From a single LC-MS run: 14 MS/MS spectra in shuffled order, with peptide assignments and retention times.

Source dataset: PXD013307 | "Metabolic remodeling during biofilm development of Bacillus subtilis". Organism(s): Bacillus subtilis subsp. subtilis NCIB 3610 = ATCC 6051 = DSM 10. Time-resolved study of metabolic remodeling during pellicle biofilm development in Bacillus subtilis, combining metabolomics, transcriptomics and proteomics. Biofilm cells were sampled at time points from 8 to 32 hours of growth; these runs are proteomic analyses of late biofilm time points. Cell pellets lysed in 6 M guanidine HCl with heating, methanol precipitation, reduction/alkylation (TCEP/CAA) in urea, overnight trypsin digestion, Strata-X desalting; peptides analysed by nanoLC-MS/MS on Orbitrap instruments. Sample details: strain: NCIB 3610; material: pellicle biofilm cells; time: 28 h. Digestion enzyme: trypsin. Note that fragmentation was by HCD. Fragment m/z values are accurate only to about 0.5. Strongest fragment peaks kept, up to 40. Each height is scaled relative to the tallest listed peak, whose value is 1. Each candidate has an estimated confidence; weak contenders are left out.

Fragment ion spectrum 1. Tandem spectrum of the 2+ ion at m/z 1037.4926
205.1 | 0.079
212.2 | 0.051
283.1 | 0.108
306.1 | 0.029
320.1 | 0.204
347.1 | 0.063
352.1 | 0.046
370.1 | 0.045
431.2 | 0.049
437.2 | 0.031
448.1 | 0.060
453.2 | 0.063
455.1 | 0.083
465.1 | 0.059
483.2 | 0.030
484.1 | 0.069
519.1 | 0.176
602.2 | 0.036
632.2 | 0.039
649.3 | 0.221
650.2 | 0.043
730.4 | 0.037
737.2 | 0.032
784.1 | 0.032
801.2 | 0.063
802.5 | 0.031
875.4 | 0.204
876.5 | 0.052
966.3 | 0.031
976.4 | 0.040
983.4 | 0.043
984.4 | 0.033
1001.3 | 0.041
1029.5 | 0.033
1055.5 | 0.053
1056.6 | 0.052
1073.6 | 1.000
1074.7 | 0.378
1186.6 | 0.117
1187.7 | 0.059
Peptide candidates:
- AQM(ox)GDPNASIPTPEPVFMR (near certain, 99%)
Labelled peaks: y2 (306.1); b3 (347.1); y3 (453.2); b5 (519.1); y5 (649.3); y5 13C (650.2); b8-17 (784.1); b8 (801.2); y7 (875.4); y7 13C (876.5); y8 (976.4); b10-18 (983.4); b10 (1001.3); y9-18 (1055.5); y9 (1073.6); y9 13C (1074.7); y10 (1186.6); y10 13C (1187.7)
tR = 45.6 min

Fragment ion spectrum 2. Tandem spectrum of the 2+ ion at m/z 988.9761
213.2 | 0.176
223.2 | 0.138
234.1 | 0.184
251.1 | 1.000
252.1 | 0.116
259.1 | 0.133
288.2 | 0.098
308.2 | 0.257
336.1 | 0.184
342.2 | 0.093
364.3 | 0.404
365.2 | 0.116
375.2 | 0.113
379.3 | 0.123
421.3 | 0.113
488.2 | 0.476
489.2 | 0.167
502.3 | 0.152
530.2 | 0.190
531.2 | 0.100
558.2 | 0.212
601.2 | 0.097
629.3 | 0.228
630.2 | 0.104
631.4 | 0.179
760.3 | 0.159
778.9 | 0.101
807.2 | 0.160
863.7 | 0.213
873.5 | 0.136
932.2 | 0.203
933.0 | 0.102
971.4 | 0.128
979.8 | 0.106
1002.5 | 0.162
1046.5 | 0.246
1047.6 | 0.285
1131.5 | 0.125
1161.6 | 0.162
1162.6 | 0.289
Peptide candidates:
- VLEM(ox)DGANEELEETILR (near certain, 99%)
Labelled peaks: b2 (213.2); y2 (288.2); b3 (342.2); b4 (489.2); y4 (502.3); y5 (631.4); y6 (760.3); y7 (873.5); p-18^2 (979.8); y8 (1002.5); y9 (1131.5)
tR = 45.7 min

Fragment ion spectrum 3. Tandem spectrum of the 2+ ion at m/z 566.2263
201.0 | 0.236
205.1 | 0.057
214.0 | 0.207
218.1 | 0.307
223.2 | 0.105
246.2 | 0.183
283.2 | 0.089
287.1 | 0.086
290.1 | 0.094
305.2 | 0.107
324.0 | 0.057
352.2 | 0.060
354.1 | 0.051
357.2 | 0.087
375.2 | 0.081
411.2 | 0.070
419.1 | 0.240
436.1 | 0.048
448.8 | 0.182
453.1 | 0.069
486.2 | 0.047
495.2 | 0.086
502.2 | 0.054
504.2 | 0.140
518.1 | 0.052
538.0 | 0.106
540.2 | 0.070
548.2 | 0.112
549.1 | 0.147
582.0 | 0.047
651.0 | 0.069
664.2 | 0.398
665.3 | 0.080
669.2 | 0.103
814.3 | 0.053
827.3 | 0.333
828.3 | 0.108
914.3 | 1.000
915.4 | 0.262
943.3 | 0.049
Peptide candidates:
- GC(cam)SYC(cam)EEVK (near certain, 99%)
Labelled peaks: b2 (218.1); y2 (246.2); b3-18 (287.1); b3 (305.2); y3-18 (357.2); y3 (375.2); y7-18^2 (448.8); y4-18 (486.2); y4 (504.2); y8^2 (538.0); y5 (664.2); y5 13C (665.3); y6 (827.3); y6 13C (828.3); y7 (914.3); y7 13C (915.4)
tR = 19.5 min

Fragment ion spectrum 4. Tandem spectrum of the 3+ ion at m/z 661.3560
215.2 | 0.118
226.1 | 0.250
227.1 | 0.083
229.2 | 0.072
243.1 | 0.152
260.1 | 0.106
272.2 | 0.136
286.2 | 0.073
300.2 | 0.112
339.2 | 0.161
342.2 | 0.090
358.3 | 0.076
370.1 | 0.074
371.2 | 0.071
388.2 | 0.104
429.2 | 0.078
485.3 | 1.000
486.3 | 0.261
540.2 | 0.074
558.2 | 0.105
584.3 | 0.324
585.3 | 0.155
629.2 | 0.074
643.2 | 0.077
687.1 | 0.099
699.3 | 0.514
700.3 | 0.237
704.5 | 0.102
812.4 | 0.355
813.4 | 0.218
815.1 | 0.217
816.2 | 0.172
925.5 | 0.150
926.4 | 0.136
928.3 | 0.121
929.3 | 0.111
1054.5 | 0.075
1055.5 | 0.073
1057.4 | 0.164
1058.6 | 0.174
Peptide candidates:
- WLEEEQIEILDVPQLK (near certain, 99%)
Labelled peaks: b3^2 (215.2); y2-17 or y4^2 (243.1); y2 (260.1); a2 (272.2); b2 (300.2); y3-18 (370.1); y3 (388.2); b3 (429.2); y4 (485.3); y4 13C (486.3); b4-18 (540.2); b4 (558.2); y5 (584.3); y5 13C (585.3); b5 (687.1); y6 (699.3); y6 13C (700.3); y7 (812.4); y7 13C (813.4); y8 (925.5); b7 (928.3); y9 (1054.5); b8 (1057.4)
tR = 58.3 min

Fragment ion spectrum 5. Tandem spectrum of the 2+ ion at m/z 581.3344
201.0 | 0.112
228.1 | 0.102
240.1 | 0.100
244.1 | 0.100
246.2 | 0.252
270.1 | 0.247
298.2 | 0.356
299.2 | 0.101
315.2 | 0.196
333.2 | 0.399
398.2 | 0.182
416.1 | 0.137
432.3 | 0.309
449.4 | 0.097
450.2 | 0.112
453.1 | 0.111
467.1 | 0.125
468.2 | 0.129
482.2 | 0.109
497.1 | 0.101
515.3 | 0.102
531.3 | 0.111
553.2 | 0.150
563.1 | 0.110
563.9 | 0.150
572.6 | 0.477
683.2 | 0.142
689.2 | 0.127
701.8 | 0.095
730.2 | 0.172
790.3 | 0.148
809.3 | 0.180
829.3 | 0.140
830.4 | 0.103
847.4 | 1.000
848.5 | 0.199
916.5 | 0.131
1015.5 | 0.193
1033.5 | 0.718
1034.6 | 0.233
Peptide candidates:
- KWGTGTVVSVK (near certain, 99%)
Labelled peaks: y2-18 (228.1); y2 (246.2); b2-17 (298.2); b2 (315.2); y3 (333.2); y4 (432.3); y5 (531.3); p-18^2 (572.6); y8 (790.3); y9 (847.4); y9 13C (848.5); b9 (916.5); b10 (1015.5); y10 (1033.5); y10 13C (1034.6)
tR = 27.9 min

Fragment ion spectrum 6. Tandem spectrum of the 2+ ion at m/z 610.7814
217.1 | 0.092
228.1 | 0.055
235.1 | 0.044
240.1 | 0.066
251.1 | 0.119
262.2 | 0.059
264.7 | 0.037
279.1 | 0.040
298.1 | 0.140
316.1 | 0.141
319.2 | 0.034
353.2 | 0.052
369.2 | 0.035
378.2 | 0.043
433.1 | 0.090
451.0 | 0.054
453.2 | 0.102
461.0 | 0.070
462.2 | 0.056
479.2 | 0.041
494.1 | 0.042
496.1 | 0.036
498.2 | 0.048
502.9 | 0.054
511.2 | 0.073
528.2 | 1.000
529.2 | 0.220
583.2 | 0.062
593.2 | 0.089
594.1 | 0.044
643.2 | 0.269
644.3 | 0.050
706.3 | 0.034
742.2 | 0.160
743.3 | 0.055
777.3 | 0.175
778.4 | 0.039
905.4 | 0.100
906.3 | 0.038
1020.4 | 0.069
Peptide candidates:
- EADYVDPQQR (near certain, 99%)
Labelled peaks: b3-18 (298.1); b3 (316.1); y7^2 (453.2); b4-18 (461.0); b4 (479.2); y4-17 (511.2); y4 (528.2); y4 13C (529.2); y5 (643.2); y5 13C (644.3); y6 (742.2); y6 13C (743.3); y7 (905.4); y7 13C (906.3); y8 (1020.4)
tR = 21.3 min

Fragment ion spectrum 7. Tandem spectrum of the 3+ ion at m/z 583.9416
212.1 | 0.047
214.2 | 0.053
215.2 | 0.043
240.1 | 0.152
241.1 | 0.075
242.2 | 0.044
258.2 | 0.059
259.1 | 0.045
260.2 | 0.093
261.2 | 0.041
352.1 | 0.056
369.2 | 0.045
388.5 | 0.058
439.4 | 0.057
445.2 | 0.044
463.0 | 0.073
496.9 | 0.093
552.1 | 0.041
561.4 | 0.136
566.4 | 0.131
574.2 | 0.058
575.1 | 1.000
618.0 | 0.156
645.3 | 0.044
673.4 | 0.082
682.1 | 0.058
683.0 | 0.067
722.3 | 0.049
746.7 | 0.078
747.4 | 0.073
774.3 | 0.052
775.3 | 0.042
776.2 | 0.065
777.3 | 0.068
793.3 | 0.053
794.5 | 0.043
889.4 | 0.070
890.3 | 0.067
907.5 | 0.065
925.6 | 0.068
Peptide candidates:
- EQEELENRPWYEK (near certain, 99%)
Labelled peaks: b2-18 (240.1); y3 (439.4); y7^2 (496.9); y8^2 (561.4); y9^2 (618.0); y10-18^2 (673.4); y5 (722.3)
tR = 29.1 min

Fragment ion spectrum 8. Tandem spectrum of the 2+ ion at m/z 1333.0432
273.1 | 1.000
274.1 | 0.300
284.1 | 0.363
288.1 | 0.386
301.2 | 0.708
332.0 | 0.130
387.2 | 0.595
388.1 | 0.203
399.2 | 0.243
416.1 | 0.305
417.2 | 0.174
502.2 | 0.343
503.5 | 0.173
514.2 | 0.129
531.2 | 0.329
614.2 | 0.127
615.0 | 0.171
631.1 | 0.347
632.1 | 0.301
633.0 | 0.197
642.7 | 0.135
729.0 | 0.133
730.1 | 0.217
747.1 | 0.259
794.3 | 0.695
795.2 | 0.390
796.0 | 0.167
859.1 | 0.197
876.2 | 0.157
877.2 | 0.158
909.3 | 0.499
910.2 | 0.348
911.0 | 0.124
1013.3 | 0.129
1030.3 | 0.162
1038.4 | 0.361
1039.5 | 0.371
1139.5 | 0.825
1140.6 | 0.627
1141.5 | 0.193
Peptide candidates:
- NWDDTDENGFC(cam)TATEDYEDVIR (near certain, 99%)
Labelled peaks: a2 (273.1); y2 (288.1); b2 (301.2); y3 (387.2); b3-17 (399.2); b3 (416.1); y4 (502.2); b4-17 (514.2); b4 (531.2); b5-18 (614.2); b5-17 (615.0); y5 (631.1); b6-18 (729.0); b6-17 (730.1); b6 (747.1); y6 (794.3); y6 13C (795.2); b7-17 (859.1); b7 (876.2); y7 (909.3); y7 13C (910.2); b9-17 (1030.3); y8 (1038.4); y9 (1139.5); y9 13C (1140.6)
tR = 47.8 min

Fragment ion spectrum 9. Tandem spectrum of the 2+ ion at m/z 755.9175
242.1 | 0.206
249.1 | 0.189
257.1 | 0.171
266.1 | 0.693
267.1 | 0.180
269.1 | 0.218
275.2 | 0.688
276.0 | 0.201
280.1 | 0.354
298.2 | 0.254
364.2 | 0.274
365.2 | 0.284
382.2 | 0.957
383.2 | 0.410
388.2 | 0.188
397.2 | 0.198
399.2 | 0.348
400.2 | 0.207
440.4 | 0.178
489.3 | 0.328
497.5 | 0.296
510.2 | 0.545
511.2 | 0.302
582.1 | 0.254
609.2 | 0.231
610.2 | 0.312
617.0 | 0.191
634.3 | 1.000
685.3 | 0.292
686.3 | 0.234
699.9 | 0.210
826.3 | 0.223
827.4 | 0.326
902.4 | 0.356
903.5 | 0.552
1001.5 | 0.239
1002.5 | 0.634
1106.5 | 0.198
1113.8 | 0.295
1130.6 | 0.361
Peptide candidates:
- LMHQVGC(cam)PVTIKK (near certain, 99%)
Labelled peaks: y2-18 (257.1); y2 (275.2); b3-18 (364.2); b3 (382.2); y3 (388.2); y4 (489.3); b4 (510.2); b5 (609.2); y11^2 (634.3); y6 (685.3); y12^2 (699.9); b7 (826.3); y8 (902.4); y9 (1001.5); b10-17 (1106.5)
tR = 24.7 min

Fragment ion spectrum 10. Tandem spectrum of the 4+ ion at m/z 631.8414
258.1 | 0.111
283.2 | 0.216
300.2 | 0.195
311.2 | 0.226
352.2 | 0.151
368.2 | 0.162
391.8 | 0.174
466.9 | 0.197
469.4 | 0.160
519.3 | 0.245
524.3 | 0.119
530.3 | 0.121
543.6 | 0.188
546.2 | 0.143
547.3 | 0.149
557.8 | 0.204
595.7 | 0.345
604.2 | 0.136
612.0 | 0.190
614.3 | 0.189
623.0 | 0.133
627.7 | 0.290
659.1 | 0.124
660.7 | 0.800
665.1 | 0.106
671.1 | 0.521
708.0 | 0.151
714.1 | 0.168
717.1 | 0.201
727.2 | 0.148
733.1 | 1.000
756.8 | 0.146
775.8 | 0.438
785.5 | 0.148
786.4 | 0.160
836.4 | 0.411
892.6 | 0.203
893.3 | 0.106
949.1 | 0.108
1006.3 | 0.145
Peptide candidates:
- EAGAGELLLTHLPHFGVHDNLRK (near certain, 99%)
Labelled peaks: b3 (258.1); b4-18 (311.2); b5-18 (368.2); y6^2 (391.8); y4 (530.3); b11^2 (547.3); y14^3 (557.8); y15^3 (595.7); y10^2 (612.0); y11^2 (660.7); y17^3 (671.1); y12^2 (717.1); y19^3 (733.1); y21^3 (775.8); y13^2 (785.5); y14^2 or b9-18 (836.4); y15^2 (892.6); y16^2 (949.1)
tR = 45.0 min

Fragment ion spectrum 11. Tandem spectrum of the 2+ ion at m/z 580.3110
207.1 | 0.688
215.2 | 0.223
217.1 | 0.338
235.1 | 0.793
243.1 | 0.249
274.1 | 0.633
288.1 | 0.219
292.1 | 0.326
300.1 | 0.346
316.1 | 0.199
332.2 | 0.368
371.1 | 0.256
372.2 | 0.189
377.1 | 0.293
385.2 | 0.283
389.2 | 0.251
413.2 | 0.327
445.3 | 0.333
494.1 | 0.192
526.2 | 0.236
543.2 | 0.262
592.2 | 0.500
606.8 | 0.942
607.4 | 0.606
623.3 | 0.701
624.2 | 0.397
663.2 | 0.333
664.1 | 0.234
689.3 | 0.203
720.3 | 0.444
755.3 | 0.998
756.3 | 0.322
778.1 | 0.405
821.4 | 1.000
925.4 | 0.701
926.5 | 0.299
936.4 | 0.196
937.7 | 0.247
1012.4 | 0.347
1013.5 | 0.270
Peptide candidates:
- FSGLYFLNAK (near certain, 99%)
Labelled peaks: a2 (207.1); b2-18 (217.1); b2 (235.1); b3-18 (274.1); b3 (292.1); y3 (332.2); a4 (377.1); y4 (445.3); y5 (592.2); y6 (755.3); y6 13C (756.3); y8 (925.4); y8 13C (926.5); y9 (1012.4)
tR = 49.2 min

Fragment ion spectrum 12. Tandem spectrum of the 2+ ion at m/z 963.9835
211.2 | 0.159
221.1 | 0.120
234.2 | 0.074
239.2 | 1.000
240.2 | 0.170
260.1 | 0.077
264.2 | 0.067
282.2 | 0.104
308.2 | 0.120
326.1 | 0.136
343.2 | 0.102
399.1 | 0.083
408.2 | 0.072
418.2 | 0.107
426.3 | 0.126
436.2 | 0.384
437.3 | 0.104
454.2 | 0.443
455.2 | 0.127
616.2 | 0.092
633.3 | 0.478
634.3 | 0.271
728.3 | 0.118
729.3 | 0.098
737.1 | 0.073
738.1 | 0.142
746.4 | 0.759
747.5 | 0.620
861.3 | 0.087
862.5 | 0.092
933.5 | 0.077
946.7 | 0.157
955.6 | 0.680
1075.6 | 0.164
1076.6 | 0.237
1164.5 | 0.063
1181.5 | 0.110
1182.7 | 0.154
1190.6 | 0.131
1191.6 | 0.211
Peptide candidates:
- HTSQPADDTLDIPTFLR (near certain, 99%)
Labelled peaks: a2 (211.2); b2-18 (221.1); b2 (239.2); b3-18 (308.2); b3 (326.1); y3-17 (418.2); a4 (426.3); b4-18 (436.2); b4-18 13C (437.3); b4 (454.2); b4 13C (455.2); y5-17 (616.2); y5 (633.3); y6 (746.4); y7 (861.3); y9 (1075.6); b11-17 (1164.5); b11 (1181.5); y10 (1190.6)
tR = 48.8 min

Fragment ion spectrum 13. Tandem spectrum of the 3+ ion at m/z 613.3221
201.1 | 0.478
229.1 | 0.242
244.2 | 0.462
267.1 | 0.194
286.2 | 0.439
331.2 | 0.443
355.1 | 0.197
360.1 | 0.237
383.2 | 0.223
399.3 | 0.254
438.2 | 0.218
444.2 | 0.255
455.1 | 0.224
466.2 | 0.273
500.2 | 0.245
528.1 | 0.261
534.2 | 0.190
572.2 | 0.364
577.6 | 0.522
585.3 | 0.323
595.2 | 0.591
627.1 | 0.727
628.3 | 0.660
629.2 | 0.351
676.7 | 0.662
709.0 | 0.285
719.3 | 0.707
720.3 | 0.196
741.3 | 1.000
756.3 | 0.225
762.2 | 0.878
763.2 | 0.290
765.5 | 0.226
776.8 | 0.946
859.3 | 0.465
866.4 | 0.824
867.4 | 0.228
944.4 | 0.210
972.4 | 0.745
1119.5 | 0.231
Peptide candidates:
- DIDRFDPLFFQISPK (near certain, 99%)
Labelled peaks: a2 (201.1); b2 (229.1); y2 (244.2); y3 (331.2); y6^2 (360.1); y4 (444.2); b4 (500.2); y5 (572.2); y6 (719.3); y6 13C (720.3); b6 (762.2); b6 13C (763.2); b7 (859.3); y7 (866.4); y7 13C (867.4); a8 (944.4); b8 (972.4); b9 (1119.5)
tR = 57.1 min

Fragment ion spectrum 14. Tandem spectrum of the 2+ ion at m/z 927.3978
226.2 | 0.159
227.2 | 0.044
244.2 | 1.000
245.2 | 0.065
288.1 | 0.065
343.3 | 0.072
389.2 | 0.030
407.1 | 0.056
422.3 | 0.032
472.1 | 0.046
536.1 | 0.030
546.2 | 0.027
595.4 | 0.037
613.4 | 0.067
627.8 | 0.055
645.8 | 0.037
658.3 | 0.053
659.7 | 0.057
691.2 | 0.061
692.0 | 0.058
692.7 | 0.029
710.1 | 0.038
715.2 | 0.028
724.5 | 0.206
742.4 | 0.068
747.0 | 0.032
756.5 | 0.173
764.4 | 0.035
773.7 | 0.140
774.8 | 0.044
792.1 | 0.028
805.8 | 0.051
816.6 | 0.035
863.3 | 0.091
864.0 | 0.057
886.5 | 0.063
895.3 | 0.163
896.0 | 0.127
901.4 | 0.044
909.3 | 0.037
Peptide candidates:
- GTFTM(ox)HM(ox)DHYEEVPK (near certain, 99%)
Labelled peaks: y2-18 (226.2); y2 (244.2); b3-18 (288.1); y3 (343.3); b4-18 (389.2); b4 (407.1); y4 (472.1); b5-18 (536.1); b6 (691.2); y11^2 (724.5); b12^2 (756.5); y6 (764.4); y7 (901.4)
tR = 22.5 min